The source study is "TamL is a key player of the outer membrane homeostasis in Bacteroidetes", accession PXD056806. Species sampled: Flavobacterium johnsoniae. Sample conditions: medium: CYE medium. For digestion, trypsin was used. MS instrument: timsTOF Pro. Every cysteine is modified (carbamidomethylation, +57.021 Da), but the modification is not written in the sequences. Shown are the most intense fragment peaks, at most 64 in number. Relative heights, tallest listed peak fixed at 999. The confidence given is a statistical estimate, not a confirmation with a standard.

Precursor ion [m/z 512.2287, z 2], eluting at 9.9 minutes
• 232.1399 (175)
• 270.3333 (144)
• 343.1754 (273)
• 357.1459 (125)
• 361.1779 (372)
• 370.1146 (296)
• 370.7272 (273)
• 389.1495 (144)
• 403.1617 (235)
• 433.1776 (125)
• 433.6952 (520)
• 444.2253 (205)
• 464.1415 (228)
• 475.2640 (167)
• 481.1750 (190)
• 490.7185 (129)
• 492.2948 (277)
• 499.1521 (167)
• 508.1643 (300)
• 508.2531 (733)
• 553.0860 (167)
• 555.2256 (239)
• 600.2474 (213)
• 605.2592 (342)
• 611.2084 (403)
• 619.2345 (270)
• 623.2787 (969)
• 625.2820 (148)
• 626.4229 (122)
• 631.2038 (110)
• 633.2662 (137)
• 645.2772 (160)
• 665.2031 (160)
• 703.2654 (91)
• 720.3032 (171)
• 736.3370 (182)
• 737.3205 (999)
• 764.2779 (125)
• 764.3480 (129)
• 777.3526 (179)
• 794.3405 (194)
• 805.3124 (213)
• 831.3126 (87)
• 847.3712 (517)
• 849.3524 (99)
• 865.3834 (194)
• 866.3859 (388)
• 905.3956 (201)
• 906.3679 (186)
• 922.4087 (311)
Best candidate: TGQNDFQ[Deamidated]GR (98%)
Mods: deamidation on Q7 | Formula: C41H62N14O17 | Calculated monoisotopic mass: 1022.4417 Da | Intensity explained: 41% | Cleavages seen: 8 of 8 | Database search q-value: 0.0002 | Neutral mass: 1022.443 Da
Fragment assignments:
• 232.1399 (175) y2
• 270.3333 (144) unknown
• 343.1754 (273) y3-H2O
• 357.1459 (125) unknown
• 361.1779 (372) y3
• 370.1146 (296) unknown
• 370.7272 (273) unknown
• 389.1495 (144) unknown
• 403.1617 (235) unknown
• 433.1776 (125) unknown
• 433.6952 (520) unknown
• 444.2253 (205) unknown
• 464.1415 (228) unknown
• 475.2640 (167) unknown
• 481.1750 (190) unknown
• 490.7185 (129) unknown
• 492.2948 (277) unknown
• 499.1521 (167) unknown
• 508.1643 (300) unknown
• 508.2531 (733) y4
• 553.0860 (167) unknown
• 555.2256 (239) unknown
• 600.2474 (213) unknown
• 605.2592 (342) y5-H2O
• 611.2084 (403) unknown
• 619.2345 (270) unknown
• 623.2787 (969) y5
• 625.2820 (148) unknown
• 626.4229 (122) unknown
• 631.2038 (110) unknown
• 633.2662 (137) unknown
• 645.2772 (160) unknown
• 665.2031 (160) unknown
• 703.2654 (91) unknown
• 720.3032 (171) y6-NH3
• 736.3370 (182) unknown
• 737.3205 (999) y6
• 764.2779 (125) unknown
• 764.3480 (129) unknown
• 777.3526 (179) unknown
• 794.3405 (194) unknown
• 805.3124 (213) unknown
• 831.3126 (87) b8-H2O
• 847.3712 (517) y7-H2O
• 849.3524 (99) b8
• 865.3834 (194) y7
• 866.3859 (388) unknown
• 905.3956 (201) unknown
• 906.3679 (186) unknown
• 922.4087 (311) y8